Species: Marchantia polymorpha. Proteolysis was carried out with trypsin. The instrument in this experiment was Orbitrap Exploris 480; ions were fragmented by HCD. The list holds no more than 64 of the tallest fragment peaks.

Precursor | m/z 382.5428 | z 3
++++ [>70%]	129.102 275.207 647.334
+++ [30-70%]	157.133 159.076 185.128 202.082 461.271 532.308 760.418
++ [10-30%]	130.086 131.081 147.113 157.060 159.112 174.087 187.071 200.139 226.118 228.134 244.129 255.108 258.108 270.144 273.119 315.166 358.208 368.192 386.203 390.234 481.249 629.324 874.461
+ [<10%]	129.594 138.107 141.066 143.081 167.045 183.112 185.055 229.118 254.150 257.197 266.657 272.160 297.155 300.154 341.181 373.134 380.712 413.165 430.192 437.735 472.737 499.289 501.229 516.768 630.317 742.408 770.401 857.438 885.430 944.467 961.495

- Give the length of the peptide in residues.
  Residues: 11.

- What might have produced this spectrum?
  IASNLDAADKK (prob. 0.99)

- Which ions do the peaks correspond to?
  147.113 (y1 +K), 275.207 (y2 +K), 138.107 (y2^2+), 390.234 (y3 +D), 461.271 (y4 +A), 532.308 (y5 +A), 266.657 (y5^2+), 647.334 (y6 +D), 760.418 (y7 +L), 380.712 (y7^2+), 874.461 (y8 +N), 437.735 (y8^2+), 961.495 (y9 +S), 481.249 (y9^2+), 516.768 (y10^2+ +A), 185.128 (b2 +IA), 272.160 (b3 +S), 386.203 (b4 +N), 499.289 (b5 +L), 129.102 (y1-H2O), 130.086 (y1-NH3), 257.197 (y2-H2O), 129.594 (y2-NH3^2+), 629.324 (y6-H2O), 315.166 (y6-H2O^2+), 742.408 (y7-H2O), 857.438 (y8-NH3), 944.467 (y9-NH3), 472.737 (y9-NH3^2+), 254.150 (b3-H2O), 368.192 (b4-H2O), 157.133 (a2), 358.208 (a4), 131.081 (AS-CO internal), 141.066 (AS-H2O internal), 143.081 (AA internal), 159.076 (AS internal), 174.087 (SN-CO internal), 187.071 (DA internal), 200.139 (NL-CO internal), 202.082 (SN internal), 228.134 (NL internal), 229.118 (LD internal), 244.129 (DK internal), 255.108 (ASN-H2O internal), 258.108 (DAA internal), 273.119 (ASN internal), 300.154 (LDA internal), 373.134 (DAAD internal), 430.192 (SNLD internal)

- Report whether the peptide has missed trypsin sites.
  Missed after K10; count 1.

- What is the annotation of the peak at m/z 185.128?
  That's b2 at m/z 185.128, in other words the first 2 residues (IA), charge 1+.

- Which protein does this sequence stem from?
  Uncharacterized protein (AXG93_3506s1130, A0A176VKF2), residues 564 to 574.

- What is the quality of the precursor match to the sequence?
  Theoretical m/z = 382.5435, thus error = -1.9 ppm.